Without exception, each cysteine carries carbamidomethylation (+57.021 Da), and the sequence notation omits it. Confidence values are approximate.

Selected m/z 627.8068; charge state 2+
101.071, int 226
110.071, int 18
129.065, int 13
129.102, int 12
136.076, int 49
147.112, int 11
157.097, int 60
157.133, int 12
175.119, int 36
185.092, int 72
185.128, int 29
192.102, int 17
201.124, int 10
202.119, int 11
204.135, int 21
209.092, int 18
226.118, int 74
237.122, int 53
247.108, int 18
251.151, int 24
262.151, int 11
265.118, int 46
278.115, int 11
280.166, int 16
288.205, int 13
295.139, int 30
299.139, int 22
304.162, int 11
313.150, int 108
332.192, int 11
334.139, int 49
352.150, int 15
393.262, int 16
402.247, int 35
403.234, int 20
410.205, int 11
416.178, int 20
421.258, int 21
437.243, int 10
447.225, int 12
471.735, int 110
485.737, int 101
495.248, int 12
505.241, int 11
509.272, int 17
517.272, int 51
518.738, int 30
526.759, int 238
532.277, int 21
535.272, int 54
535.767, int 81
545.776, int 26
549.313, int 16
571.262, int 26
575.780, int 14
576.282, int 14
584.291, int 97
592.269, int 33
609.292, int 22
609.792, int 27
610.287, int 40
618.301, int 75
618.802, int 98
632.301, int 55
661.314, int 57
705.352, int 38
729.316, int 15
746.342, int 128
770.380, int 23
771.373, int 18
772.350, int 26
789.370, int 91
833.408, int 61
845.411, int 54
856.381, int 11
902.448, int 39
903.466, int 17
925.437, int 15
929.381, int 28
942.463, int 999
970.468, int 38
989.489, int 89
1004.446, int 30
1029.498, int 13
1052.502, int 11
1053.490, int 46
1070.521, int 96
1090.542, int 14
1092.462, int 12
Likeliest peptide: SPQPVNDDNIR
Confidence: near certain
Close rivals: nothing close
Mods: none
Molecular formula: C51H83N17O20
Theoretical neutral mass: 1253.6000 Da
Cleavages seen: 10 of 10
Residues whose order the peaks leave open: none
Peak labels:
175.119: y1
288.205: y2
402.247: y3
517.272: y4
632.301: y5
746.342: y6
845.411: y7
942.463: y8
471.735: y8 2+
1070.521: y9
535.767: y9 2+
584.291: y10 2+
185.092: b2
313.150: b3
410.205: b4
509.272: b5
729.316: y6-NH3
925.437: y8-NH3
1052.502: y9-H2O
1053.490: y9-NH3
526.759: y9-H2O 2+
575.780: y10-NH3 2+
295.139: b3-H2O
157.097: a2
618.802: prec-H2O 2+
226.118: internal-PQ
101.071: immonium Q
576.282: y10-NH3 2+ M+1

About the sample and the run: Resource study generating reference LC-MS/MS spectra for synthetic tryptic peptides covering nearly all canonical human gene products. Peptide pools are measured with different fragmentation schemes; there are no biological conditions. Recorded for this sample: run type: standard. Fragmented by HCD. No biological sample was used; the peptides were synthesised.